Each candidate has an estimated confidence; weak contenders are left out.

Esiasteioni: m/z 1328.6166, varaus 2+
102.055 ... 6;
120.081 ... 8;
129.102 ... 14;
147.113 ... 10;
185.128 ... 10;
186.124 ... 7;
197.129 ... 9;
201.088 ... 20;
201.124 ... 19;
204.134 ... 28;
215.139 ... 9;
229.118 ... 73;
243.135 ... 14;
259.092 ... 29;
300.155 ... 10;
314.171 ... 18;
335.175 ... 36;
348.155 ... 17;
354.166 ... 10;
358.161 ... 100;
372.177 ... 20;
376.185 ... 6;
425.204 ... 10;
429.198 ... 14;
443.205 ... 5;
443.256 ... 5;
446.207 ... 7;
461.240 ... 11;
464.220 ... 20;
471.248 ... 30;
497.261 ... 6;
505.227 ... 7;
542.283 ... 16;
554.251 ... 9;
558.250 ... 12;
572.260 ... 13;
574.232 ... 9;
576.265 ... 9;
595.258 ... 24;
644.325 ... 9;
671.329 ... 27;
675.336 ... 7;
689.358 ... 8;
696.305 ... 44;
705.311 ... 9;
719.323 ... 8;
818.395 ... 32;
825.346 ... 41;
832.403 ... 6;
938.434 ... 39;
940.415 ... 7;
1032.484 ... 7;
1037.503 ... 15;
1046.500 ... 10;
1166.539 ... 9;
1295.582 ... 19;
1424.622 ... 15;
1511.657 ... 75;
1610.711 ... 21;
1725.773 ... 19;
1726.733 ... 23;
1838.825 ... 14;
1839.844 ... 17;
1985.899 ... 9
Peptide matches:
1. VEEIAEFLDVSEEEVLETMEMGK	confident, 99%
Modifications: none | Monoisotopic mass: 2655.2183 Da | Error: +0.1 ppm | Share of listed intensity explained: 82% | Backbone bonds with an ion: 21 of 22 | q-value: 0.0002 | Protein match: RNA polymerase sigma-B factor (sigB, P06574) | Location: 135-157 | Protein's organism: Bacillus subtilis | Order not shown by the fragments: V1-E2
Labelled peaks:
102.055,immonium E
120.081,immonium F
129.102,y1-H2O
147.113,y1
185.128,int. IA
186.124,y2-H2O
201.088,int. AE
201.124,a2
204.134,y2
215.139,int. EI-CO
229.118,b2
243.135,int. EI
259.092,int. EE
314.171,int. EIA
335.175,y3
348.155,int. AEF
354.166,int. EEI-H2O
358.161,b3
372.177,int. EEI
376.185,int. FLD
446.207,y4-H2O
461.240,int. IAEF
464.220,y4
471.248,b4
505.227,int. EFLD
542.283,b5
595.258,y5
671.329,b6
696.305,y6
818.395,b7
825.346,y7
938.434,y8
1037.503,y9
1046.500,b9
1166.539,y10
1295.582,y11
1424.622,y12
1511.657,y13
1610.711,y14
1725.773,y15
1838.825,y16
1985.899,y17

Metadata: The sample was obtained from Bacillus subtilis subsp. subtilis str. 168. Protein digestion was performed with trypsin. Spectra were acquired on Q Exactive.